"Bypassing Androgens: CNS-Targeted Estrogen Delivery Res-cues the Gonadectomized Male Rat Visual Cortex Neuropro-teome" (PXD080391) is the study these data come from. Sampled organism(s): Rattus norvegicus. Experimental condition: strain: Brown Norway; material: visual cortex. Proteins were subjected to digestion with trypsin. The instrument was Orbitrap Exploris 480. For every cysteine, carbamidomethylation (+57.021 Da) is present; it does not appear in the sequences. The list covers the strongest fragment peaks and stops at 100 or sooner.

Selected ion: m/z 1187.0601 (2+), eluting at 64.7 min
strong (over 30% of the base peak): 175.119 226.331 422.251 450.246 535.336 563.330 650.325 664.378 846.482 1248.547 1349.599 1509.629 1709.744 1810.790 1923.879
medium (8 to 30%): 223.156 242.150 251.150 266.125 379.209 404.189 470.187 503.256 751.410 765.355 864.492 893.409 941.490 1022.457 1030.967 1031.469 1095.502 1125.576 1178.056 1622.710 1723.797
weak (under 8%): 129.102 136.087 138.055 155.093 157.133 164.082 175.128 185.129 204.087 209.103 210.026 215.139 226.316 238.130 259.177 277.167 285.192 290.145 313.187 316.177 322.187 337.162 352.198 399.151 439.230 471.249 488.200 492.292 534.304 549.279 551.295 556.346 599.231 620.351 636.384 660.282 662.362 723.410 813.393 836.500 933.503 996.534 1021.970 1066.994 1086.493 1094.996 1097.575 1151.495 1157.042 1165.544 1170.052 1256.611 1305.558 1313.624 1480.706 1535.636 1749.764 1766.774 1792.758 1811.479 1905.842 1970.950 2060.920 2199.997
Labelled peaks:
mz,ion
175.119,y1 +R
290.145,y2 +D
404.189,y3 +N
503.256,y4 +V
650.325,y5 +F
765.355,y6 +D
893.409,y7 +Q
1022.457,y8 +E
1151.495,y9 +E
1248.547,y10 +P
1349.599,y11 +T
1509.629,y12 +C
1622.710,y13 +I
1709.744,y14 +S
1810.790,y15 +T
1923.879,y16 +L
2060.920,y17 +H
1030.967,y17++
1094.996,y19++ +GA
185.129,b2 +AL
242.150,b3 +G
313.187,b4 +A
450.246,b5 +H
563.330,b6 +L
664.378,b7 +T
751.410,b8 +S
864.492,b9 +I
1125.576,b11 +CT
1480.706,b14 +PEE
1723.797,b16 +QD
1021.970,y17-H2O++
1086.493,y19-NH3++
846.482,b9-H2O
157.133,a2
285.192,a4
422.251,a5
535.336,a6
636.384,a7
723.410,a8
836.500,a9
1097.575,a11
1178.056,parent-H2O++
209.103,AH internal
215.139,LT internal
223.156,HL-CO internal
251.150,HL internal
266.125,GAH internal
322.187,AHL internal
352.198,HLT internal
379.209,LGAH internal
439.230,HLTS internal
599.231,PEEQD internal
1031.469,y17++ isotope
1095.502,y19++ isotope
Match: ALGAHLTSICTPEEQDFVNDR (very high)
Modified residues: only the fixed ones; Precursor error: -0.4 ppm; Bonds covered: 19 of 20; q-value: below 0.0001; Organism: Rattus norvegicus; Order taken from the database: A1-L2